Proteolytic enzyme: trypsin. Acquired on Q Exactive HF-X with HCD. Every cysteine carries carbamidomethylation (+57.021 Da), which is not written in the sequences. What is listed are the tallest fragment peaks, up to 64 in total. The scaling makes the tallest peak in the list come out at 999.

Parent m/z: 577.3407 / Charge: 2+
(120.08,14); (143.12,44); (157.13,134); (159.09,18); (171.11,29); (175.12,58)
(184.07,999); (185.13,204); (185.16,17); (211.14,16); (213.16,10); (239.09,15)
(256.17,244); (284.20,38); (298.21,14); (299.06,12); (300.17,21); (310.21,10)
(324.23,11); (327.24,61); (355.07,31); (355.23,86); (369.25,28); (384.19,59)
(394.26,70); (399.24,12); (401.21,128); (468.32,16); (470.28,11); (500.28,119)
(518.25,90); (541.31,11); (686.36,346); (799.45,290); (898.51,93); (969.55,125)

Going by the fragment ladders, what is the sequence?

Precursor m/z 577.3407, charge 2+, neutral mass 1152.667 Da.

y series, C-terminal residue first, counted from water plus a proton (19.018):
y1 175.12: +156.10 = R
y3 401.21: +226.09 = possibly E + P (order not shown)
y4 500.28: +99.07 = V
y5 686.36: +186.08 = W
y6 799.45: +113.09 = L/I
y7 898.51: +99.06 = V
y8 969.55: +71.04 = A
Spacing between the final y ion and MH+: 184.12 = possibly A + L/I (order not shown)

The b ladder begins at 1.007 (a proton) and is read from the N-terminus:
b2 185.13: +184.12 = possibly A + L/I (order not shown)
b3 256.17: +71.04 = A
b4 355.23: +99.06 = V
b5 468.32: +113.09 = L/I

Combined: [184.12]AVLWV[226.09]R. These steps give only the mass of each gap. Each L may be isoleucine.

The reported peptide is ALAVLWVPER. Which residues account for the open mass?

184.12 = AL (calculated 184.121)
226.09 = PE (calculated 226.095)
Total: 1152.666 Da calculated, 1152.667 Da from the precursor.

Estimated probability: 99%
Peak labels: 143.12 internal-AV-CO, 157.13 a2, 159.09 imm. W, 171.11 internal-AV, 175.12 y1, 185.13 b2, 185.16 internal-VL-CO, 213.16 internal-VL, 256.17 b3, 284.20 internal-LAV, 300.17 internal-LW, 327.24 a4, 355.23 b4, 384.19 y3-NH3, 399.24 internal-VLW, 401.21 y3, 468.32 b5, 470.28 internal-AVLW, 500.28 y4, 686.36 y5, 799.45 y6, 898.51 y7, 969.55 y8